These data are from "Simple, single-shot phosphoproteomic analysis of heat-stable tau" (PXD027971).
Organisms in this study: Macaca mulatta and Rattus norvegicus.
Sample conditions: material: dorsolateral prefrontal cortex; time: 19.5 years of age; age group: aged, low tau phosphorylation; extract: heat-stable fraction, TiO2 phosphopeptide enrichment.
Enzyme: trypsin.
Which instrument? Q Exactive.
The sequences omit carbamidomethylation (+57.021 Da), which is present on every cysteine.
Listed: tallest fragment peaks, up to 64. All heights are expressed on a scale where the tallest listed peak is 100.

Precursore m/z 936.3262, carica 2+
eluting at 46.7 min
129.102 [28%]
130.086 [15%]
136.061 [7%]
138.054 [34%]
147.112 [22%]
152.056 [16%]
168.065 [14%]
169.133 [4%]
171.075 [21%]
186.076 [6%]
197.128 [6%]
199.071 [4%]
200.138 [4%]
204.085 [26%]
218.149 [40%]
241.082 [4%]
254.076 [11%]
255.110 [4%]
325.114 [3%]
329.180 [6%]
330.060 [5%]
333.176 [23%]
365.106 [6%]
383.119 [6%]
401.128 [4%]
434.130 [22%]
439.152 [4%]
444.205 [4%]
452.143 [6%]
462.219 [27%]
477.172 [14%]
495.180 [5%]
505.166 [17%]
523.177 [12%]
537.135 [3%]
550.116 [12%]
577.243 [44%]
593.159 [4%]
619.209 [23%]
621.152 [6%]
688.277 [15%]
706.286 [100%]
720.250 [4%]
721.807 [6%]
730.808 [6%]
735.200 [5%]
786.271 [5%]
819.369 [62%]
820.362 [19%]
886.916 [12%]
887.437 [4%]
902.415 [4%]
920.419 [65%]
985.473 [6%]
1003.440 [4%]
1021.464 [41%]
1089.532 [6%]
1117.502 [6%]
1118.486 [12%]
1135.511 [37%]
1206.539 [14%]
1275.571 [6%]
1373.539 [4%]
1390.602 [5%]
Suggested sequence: ES[Phospho]SDS[Phospho]ANTTIEDEDAK
Certainty: 70%
Not ruled out: ESS[Phospho]DS[Phospho]ANTTIEDEDAK, 30%
Positional isomers that this scan does not fully resolve.
Precursor neutral mass: 1870.638 Da
Peak identities (first sequence): 129.102 = y1-H2O; 130.086 = y1-NH3; 147.112 = y1; 199.071 = b2-H3PO4; 200.138 = y2-H2O; 218.149 = y2; 333.176 = y3; 401.128 = b4-H3PO4; 444.205 = y4-H2O; 462.219 = y4; 577.243 = y5; 688.277 = y6-H2O; 706.286 = y6; 819.369 = y7; 902.415 = y8-H2O; 920.419 = y8; 1021.464 = y9; 1117.502 = y10-H2O; 1118.486 = y10-NH3; 1135.511 = y10; 1206.539 = y11; 1275.571 = y12-H3PO4; 1373.539 = y12; 1390.602 = y13-H3PO4